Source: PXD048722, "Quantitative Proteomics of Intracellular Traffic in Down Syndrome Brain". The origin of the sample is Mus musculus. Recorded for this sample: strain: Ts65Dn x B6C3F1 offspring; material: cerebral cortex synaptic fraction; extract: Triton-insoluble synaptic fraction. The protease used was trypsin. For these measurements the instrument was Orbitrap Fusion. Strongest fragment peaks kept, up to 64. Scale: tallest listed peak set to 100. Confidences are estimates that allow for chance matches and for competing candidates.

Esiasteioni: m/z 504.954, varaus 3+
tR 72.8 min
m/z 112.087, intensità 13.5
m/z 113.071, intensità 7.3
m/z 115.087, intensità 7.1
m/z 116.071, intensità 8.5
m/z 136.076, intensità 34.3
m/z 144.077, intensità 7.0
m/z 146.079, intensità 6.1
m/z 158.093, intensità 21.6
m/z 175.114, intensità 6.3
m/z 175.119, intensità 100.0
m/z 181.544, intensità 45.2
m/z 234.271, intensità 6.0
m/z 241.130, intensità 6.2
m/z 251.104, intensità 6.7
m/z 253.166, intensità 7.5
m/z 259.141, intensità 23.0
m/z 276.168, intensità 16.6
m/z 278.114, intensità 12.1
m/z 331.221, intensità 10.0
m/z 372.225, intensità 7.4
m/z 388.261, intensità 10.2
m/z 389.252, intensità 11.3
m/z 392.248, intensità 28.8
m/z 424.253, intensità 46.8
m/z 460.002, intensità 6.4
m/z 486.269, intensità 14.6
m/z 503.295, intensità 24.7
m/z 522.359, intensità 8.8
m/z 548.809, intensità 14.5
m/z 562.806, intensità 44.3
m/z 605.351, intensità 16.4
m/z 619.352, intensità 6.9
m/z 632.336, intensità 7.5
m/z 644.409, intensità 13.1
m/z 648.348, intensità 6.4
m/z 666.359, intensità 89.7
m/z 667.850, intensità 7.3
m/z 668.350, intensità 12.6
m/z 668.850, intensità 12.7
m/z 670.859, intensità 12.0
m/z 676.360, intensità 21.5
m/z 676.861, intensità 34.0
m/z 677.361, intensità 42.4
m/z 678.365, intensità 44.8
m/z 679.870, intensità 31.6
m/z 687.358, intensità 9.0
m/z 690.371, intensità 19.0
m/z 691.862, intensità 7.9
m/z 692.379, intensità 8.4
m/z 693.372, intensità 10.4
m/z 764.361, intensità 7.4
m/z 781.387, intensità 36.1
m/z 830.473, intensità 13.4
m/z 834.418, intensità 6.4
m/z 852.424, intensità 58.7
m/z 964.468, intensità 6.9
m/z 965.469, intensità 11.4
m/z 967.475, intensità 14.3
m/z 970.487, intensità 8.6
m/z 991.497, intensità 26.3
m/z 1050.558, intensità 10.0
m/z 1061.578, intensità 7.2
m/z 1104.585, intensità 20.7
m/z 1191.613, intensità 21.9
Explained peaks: y1 +R at 175.12 | y2 +T at 276.17 | y3 +L at 389.25 | y4 +N at 503.30 | y5 +Y at 666.36 | y6 +D at 781.39 | y7 +A at 852.42 | b1 +[TMTpro]-S at 392.25 | b3(2+) +LR at 331.22 | b5(2+) +AD at 424.25 | b7(2+) +YN at 562.81 | b8(2+) +L at 619.35 | y1-NH3 at 158.09 | y2-NH3 at 259.14 | y3-NH3 at 372.23 | y4-NH3 at 486.27 | y5-H2O at 648.35 | y6-NH3 at 764.36 | y7-H2O at 834.42 | y8-NH3 at 991.50 | y9-NH3 at 1104.59 | b3-NH3 at 644.41 | b5-NH3 at 830.47 | int(YN) at 278.11 | imm(R-NH3) at 112.09 | imm(Y) at 136.08
Proposed peptide: [TMTpro]-SLRADYNLTR, probability 0.99
Molecular formula: C59[13C]7H110N18[15N]2O20; Calculated mass: 1511.8381 Da; Bond coverage: 8 of 9; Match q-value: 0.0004; Taxon: Mus musculus